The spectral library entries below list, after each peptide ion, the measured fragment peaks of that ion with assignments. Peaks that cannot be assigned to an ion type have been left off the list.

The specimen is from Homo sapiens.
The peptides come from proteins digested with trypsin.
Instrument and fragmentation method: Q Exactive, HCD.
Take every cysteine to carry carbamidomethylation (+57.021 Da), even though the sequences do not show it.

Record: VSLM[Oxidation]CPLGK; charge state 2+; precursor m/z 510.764
(903.437,101) y8-H2O
(704.303,141) b6
(607.253,176) b5
(579.258,125) a5
(574.303,721) y5
(447.224,413) b4
(419.228,99) a4
(414.270,709) y4
(147.113,1000) y1
(130.086,739) y1-NH3
(129.102,953) y1-H2O
Conf.: 0.90